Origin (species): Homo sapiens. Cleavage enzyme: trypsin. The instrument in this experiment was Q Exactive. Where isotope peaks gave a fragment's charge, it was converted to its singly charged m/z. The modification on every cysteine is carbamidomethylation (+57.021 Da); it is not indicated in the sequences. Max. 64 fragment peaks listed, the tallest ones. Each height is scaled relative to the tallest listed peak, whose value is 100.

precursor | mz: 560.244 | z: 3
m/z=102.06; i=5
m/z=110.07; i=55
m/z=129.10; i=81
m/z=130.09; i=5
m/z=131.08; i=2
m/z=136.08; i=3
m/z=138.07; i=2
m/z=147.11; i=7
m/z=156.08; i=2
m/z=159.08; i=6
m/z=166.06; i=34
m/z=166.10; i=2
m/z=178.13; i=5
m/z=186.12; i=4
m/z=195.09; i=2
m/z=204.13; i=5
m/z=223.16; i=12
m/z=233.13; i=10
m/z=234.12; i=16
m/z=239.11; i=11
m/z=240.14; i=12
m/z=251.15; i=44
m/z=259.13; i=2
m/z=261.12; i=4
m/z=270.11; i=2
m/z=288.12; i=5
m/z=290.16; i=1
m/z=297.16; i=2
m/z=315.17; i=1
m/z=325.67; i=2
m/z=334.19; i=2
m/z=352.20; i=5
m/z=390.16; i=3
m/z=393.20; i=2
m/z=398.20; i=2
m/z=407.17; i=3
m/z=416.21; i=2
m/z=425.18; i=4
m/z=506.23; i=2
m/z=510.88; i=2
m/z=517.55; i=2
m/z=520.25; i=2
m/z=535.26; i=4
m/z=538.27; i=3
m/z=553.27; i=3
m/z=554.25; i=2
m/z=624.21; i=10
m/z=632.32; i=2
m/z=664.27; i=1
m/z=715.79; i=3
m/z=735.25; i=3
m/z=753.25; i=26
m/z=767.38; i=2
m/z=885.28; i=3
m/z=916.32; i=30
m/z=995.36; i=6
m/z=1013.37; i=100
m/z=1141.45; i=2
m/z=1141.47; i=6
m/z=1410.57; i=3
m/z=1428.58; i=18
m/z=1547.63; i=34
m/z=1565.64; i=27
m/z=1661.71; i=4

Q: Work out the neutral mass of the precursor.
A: First m/z − 1.00728, then × 3: 1677.710 Da.

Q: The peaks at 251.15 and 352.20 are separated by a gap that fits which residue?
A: A gap of 101.05 fits threonine (T), residue mass 101.05.

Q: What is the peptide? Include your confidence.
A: IHTGEKPYRCEEC
Certainty: highly likely
Also possible: n/a

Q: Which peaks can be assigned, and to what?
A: 102.06 E immonium, 110.07 H immonium, 131.08 internal TG-CO, 136.08 Y immonium, 159.08 internal TG, 223.16 a2, 233.13 internal PY-CO, 239.11 internal HT, 251.15 b2, 261.12 internal PY, 270.11 internal TGE-H2O, 288.12 internal TGE, 334.19 b3-H2O, 352.20 b3, 416.21 internal TGEK, 520.25 b5-H2O, 538.27 b5, 554.25 parent-H2O^3, 664.27 y10^2, 735.25 y5-H2O, 753.25 y5, 916.32 y6, 995.36 y7-H2O, 1013.37 y7, 1141.47 y8, 1410.57 y11-H2O, 1428.58 y11, 1547.63 y12-H2O, 1565.64 y12

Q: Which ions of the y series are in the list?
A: y5, y6, y7, y8, y10, y11 and y12.

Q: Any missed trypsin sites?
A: Yes: after R9 (1 in all).

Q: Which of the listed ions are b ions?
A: b2, b3 and b5.